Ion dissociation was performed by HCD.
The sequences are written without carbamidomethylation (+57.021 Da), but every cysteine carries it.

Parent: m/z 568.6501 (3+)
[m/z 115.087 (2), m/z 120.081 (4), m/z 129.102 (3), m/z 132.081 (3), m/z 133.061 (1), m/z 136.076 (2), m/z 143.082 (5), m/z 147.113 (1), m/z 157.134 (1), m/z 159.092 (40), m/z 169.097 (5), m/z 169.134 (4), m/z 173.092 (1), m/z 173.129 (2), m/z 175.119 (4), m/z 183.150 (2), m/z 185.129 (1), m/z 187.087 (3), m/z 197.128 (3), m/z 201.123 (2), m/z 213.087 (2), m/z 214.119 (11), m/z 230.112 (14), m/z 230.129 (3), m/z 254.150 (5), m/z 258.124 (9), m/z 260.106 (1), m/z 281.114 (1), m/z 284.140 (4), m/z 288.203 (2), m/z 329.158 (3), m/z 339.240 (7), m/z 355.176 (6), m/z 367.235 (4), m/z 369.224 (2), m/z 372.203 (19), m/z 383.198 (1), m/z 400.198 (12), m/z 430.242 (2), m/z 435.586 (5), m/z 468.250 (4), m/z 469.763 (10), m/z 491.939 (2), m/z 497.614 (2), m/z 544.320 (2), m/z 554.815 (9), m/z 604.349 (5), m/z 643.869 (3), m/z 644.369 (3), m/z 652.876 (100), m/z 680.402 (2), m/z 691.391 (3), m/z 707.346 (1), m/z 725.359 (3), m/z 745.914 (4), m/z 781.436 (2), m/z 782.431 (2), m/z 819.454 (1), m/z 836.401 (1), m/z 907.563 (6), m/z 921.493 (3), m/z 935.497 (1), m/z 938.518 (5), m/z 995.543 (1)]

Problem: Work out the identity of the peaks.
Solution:
mz,ion
115.09,a2
143.08,b2
159.09,W immonium
169.10,internal PA
169.13,internal PV-CO
175.12,y1
197.13,internal PV
214.12,b3
230.13,internal AW-CO
254.15,internal PVG
258.12,internal AW
284.14,internal WP
355.18,internal AWP
367.24,internal PVGI
372.20,a4
400.20,b4
430.24,y4
469.76,y9(2+)
497.61,y14(3+)
554.82,y11(2+)
604.35,y12(2+)
643.87,y13-H2O(2+)
644.37,y13-NH3(2+)
652.88,y13(2+)
745.91,y14(2+)
781.44,y15(2+)
921.49,y9-NH3
938.52,y9

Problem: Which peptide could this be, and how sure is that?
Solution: AAAWPVGIPAPSRPASR
Confidence: near certain, 99%
Could also be: none